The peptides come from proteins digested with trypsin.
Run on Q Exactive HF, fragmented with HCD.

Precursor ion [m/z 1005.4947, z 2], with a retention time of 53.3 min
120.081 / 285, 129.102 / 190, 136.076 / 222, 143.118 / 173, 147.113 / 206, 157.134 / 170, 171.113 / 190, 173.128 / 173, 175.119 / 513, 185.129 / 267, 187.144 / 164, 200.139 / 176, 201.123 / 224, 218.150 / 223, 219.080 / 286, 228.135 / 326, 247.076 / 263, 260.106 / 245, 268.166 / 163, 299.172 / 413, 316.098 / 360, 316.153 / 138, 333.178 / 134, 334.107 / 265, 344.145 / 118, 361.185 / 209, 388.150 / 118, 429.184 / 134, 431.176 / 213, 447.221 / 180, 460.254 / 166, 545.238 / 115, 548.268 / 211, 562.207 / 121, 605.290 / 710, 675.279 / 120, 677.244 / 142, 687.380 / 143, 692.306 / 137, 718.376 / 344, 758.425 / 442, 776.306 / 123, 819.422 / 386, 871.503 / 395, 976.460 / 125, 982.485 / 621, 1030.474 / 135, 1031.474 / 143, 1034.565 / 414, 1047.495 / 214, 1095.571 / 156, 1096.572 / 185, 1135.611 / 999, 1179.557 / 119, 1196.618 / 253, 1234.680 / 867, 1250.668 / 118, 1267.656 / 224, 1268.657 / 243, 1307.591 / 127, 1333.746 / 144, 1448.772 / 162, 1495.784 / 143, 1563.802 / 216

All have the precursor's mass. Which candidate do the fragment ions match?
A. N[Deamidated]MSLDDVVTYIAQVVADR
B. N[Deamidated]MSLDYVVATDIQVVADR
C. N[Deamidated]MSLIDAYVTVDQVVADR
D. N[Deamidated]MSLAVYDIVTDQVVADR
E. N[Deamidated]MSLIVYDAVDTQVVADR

Final answer: A, N[Deamidated]MSLDDVVTYIAQVVADR. Matched b and y ion counts: 16 for A, 9 for B, 7 for C, 7 for D and 7 for E.

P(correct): 99%
Annotation: 136.076 imm Y | 143.118 internal VA-CO | 157.134 internal IA-CO | 171.113 internal VA | 173.128 internal SL-CO | 175.119 y1+ | 185.129 internal IA | 200.139 internal QV-CO | 201.123 internal SL | 219.080 a2+ | 228.135 internal QV | 247.076 b2+ | 299.172 internal AQV | 316.098 b3-H2O+ | 316.153 internal SLD | 334.107 b3+ | 344.145 internal LDD | 361.185 y3+ | 429.184 b4-H2O+ | 431.176 internal SLDD | 460.254 y4+ | 677.244 b6+ | 687.380 y6+ | 758.425 y7+ | 776.306 b7+ | 871.503 y8+ | 1034.565 y9+ | 1135.611 y10+ | 1234.680 y11+ | 1333.746 y12+ | 1448.772 y13+ | 1563.802 y14+